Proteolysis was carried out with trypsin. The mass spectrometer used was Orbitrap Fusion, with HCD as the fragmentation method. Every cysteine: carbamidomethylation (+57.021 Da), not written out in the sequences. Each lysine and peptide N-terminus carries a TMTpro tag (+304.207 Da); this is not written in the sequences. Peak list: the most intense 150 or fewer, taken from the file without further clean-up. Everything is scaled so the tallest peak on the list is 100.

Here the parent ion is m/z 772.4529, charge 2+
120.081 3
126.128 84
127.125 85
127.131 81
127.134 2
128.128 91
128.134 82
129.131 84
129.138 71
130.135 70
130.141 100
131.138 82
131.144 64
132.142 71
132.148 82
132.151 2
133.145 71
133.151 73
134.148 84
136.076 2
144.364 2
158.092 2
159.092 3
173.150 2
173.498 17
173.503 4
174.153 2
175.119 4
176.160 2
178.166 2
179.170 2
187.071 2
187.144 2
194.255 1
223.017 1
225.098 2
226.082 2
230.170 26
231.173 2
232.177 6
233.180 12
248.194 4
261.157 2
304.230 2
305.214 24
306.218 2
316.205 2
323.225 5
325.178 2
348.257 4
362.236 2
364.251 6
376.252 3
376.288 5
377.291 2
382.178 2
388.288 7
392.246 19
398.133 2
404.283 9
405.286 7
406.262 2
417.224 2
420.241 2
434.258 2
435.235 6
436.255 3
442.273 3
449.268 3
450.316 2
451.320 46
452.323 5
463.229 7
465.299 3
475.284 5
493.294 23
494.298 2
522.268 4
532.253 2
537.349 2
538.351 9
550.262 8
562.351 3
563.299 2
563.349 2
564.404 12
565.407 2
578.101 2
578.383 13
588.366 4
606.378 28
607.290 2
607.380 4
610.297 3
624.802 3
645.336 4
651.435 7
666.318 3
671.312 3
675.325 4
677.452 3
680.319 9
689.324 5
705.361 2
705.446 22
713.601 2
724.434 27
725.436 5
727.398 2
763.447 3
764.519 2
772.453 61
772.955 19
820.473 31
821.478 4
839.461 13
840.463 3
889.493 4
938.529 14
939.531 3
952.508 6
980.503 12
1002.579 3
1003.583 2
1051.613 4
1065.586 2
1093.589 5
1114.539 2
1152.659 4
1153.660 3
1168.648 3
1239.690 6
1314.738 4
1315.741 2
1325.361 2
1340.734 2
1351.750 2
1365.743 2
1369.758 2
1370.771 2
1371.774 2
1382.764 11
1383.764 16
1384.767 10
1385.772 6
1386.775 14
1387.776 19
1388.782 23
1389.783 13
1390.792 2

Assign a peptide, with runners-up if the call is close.
1. STIVDCLK - almost certain

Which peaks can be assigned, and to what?
reporter	126.13
reporter	127.13
reporter	127.13
reporter	127.13
reporter	128.13
reporter	128.13
reporter	129.13
reporter	129.14
reporter	130.14
reporter	130.14
reporter	131.14
reporter	131.14
reporter	132.14
reporter	132.15
reporter	132.15
reporter	133.15
reporter	133.15
reporter	134.15
tag ion	305.21
tag ion isotope	306.22
a1	364.25
b1	392.25
y1	451.32
y1 isotope	452.32
a2	465.30
b2-18	475.28
b2	493.29
b2 isotope	494.30
y2	564.40
y2 isotope	565.41
a3	578.38
b3-18	588.37
b3	606.38
b3 isotope	607.38
a4	677.45
b4	705.45
y3	724.43
y3 isotope	725.44
prec-18^2+	763.45
prec^2+	772.45
prec^2+ isotope	772.96
b5	820.47
b5 isotope	821.48
y4	839.46
y4 isotope	840.46
y5	938.53
y5 isotope	939.53
a6	952.51
b6	980.50
y6	1051.61
a7	1065.59
b7	1093.59
y7	1152.66
y7 isotope	1153.66